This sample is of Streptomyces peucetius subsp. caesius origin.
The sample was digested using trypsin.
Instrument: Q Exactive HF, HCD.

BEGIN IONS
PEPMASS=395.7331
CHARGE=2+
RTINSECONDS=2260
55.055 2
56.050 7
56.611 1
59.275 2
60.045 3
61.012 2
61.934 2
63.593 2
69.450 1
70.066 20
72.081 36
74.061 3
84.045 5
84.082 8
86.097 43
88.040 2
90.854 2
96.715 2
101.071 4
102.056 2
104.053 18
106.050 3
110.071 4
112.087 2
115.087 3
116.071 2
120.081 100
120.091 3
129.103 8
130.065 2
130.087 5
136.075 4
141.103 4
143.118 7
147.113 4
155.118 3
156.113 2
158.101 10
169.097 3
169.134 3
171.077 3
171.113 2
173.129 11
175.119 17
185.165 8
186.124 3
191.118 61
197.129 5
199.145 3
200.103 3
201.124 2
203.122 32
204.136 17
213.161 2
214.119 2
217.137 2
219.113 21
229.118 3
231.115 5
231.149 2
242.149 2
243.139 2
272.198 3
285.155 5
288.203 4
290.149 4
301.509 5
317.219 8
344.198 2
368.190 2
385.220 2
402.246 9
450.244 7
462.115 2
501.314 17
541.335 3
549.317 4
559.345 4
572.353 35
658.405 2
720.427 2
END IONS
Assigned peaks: [(120.081, "F immonium"), (191.118, "a(2)+"), (86.097, "L/I immonium"), (72.081, "V immonium"), (572.353, "y(5)+"), (219.113, "b(2)+"), (175.119, "y(1)+"), (501.314, "y(4)+"), (402.246, "y(3)+"), (143.118, "int AV-CO"), (285.155, "int AVN"), (288.203, "y(2)+"), (290.149, "b(3)+"), (186.124, "int VN-CO"), (385.220, "y(3)-NH3+"), (171.113, "int AV"), (112.087, "R-NH3 immonium"), (214.119, "int VN")]
Top candidate: AFAVNLR
Chance of being right: 98%
Formula: C36H59N11O9
Calculated mass: 789.4497 Da
Mass error: +2.4 ppm
Share of listed intensity explained: 56%
Residues the ladder does not order: A1-F2